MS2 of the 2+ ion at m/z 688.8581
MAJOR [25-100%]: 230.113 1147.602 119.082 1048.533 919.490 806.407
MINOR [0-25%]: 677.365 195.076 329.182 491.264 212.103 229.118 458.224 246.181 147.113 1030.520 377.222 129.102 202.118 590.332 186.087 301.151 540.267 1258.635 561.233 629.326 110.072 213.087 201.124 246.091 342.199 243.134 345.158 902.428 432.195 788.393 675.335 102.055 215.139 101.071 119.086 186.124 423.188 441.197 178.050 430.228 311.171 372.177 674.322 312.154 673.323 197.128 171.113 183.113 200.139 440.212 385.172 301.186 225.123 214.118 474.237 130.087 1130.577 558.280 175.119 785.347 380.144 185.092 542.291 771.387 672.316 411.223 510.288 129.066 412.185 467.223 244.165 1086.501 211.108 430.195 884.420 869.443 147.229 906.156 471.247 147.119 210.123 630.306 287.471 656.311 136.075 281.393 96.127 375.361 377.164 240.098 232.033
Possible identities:
#1 TQVEIESVNMVK (confidence 99%)
Mass error: -0.1 ppm | Matched intensity: 74% | Bond coverage: 10 of 11 | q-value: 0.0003 | From protein: UpsA-like archaeal pilin (NVIE_009270, A0A060HPL6) | Residues: 49-60 | Observed mass: 1375.702 Da
Identified fragments:
immonium Q: 101.071
immonium E: 102.055
y1-H2O: 129.102
y1-NH3: 130.087
y1: 147.113
int(VN-CO): 186.124
int(VE-CO): 201.124
a2: 202.118
int(VE-H2O): 211.108
b2-H2O: 212.103
b2-NH3: 213.087
int(VN): 214.118
int(EI-CO): 215.139
int(EI-H2O): 225.123
int(VE): 229.118
b2: 230.113
int(EI): 243.134
int(NM): 246.091
y2: 246.181
int(SVN): 301.151
a3: 301.186
b3-H2O: 311.171
b3-NH3: 312.154
b3: 329.182
int(VNM): 345.158
int(EIE): 372.177
y3: 377.222
int(ESVN): 430.195
a4: 430.228
b4-H2O: 440.212
b4-NH3: 441.197
b4: 458.224
int(VEIE): 471.247
y4-NH3: 474.237
y4: 491.264
y5: 590.332
y11-H2O(2+): 629.326
y6: 677.365
y7-H2O: 788.393
y7: 806.407
y8: 919.490
y9-H2O: 1030.520
y9: 1048.533
y10-NH3: 1130.577
y10: 1147.602
y11-NH3: 1258.635

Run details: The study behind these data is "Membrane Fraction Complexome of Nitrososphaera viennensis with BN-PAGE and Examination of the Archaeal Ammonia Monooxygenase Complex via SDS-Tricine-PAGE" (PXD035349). The origin of the sample is Nitrososphaera viennensis EN76. Sample conditions: strain: EN76; material: membrane fraction; medium: freshwater medium with ammonium chloride and pyruvate; setting: continuous bioreactor culture; extract: n-dodecyl-beta-D-maltoside solubilised membrane proteins, gel bands. Digest: trypsin. Instrument: Q Exactive HF. Where isotope peaks gave a fragment's charge, it was converted to its singly charged m/z.